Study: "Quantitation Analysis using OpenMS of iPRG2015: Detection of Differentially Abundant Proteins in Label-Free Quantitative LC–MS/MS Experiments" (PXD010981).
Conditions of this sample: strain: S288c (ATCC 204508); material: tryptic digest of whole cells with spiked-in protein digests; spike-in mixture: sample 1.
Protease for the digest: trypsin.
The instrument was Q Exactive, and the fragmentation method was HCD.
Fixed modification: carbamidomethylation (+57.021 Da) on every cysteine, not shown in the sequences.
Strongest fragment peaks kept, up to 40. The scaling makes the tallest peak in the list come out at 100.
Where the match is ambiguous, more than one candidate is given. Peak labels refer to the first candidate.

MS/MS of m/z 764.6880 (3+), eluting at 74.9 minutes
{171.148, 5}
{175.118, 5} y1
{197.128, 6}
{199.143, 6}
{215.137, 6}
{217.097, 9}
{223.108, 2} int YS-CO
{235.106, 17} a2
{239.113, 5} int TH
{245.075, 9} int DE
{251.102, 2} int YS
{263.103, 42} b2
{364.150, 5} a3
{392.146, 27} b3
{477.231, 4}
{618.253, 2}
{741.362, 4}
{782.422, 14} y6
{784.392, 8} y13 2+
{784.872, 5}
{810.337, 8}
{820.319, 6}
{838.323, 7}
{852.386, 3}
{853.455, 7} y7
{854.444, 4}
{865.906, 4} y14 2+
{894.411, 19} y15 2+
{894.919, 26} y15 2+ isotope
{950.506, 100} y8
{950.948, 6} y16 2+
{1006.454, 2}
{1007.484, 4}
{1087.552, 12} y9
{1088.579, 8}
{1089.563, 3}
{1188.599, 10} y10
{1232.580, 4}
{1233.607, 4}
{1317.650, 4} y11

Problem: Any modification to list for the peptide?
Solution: No, nothing to report.

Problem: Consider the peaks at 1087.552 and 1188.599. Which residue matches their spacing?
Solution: The two peaks differ by 101.047; this matches threonine (T), residue mass 101.048.

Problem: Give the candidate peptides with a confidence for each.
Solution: FDEIGYSYETHPAPYIAYR
Estimated confidence: almost certain
Other possibilities: nothing close

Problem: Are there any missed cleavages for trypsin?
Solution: No site was missed.

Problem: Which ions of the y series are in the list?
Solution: y1, y6, y7, y8, y9, y10, y11, y13, y14, y15 and y16.

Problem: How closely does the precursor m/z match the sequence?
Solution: Theoretical m/z = 764.6918, thus error = -4.9 ppm.

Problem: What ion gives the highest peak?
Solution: Assignment for m/z 950.506: y8, i.e. the last 8 residues (PAPYIAYR), charge 1+.